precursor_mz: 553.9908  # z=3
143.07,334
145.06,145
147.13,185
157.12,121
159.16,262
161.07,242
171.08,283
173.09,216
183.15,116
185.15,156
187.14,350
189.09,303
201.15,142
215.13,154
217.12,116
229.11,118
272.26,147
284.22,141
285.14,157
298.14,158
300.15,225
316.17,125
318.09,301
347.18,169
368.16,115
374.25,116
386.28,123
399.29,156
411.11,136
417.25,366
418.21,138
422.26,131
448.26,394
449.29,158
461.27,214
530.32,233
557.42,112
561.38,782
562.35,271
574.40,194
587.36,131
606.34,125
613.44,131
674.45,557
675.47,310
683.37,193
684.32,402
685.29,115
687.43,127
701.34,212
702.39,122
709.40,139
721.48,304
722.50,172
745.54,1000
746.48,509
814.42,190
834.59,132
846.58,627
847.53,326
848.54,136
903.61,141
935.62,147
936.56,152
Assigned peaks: y1 (147.13) | y3 (347.18) | y4 (448.26) | y5 (561.38) | y6 (674.45) | y7 (745.54) | y8 (846.58) | b2 (189.09) | b3 (318.09) | b4 (417.25) | b5 (530.32) | b6 (587.36) | b7 (701.34) | b8 (814.42) | b2-H2O (171.08) | b3-H2O (300.15) | b7-H2O (683.37) | b7-NH3 (684.32) | a2 (161.07) | b4 iso1 (418.21) | y4 iso1 (449.29) | y5 iso1 (562.35) | y6 iso1 (675.47) | b7-NH3 iso1 (685.29) | b7 iso1 (702.39) | y7 iso1 (746.48) | y8 iso1 (847.53)
Top candidate: TSEVIGNLTAILTTVK, very strong, 99%
Molecular formula: C73H130N18O25
Monoisotopic mass: 1658.9455 Da
Mass error: +3.1 ppm
Intensity explained: 59%
From protein: Argininosuccinate lyase (argH, A9A331)
Residues: 290-305
Neutral mass: 1658.951 Da
Residues whose order the peaks leave open: T1-S2, T14-V15

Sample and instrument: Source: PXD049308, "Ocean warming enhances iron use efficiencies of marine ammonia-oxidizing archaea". The sample comes from Nitrosopumilus maritimus SCM1. The sample: strain: SCM1; material: whole cells; medium: trace metal clean medium with 1 mM ammonia. Protein cleavage by trypsin. Recorded on Orbitrap Fusion. Fragments were measured at unit resolution, so match them within 0.5 m/z.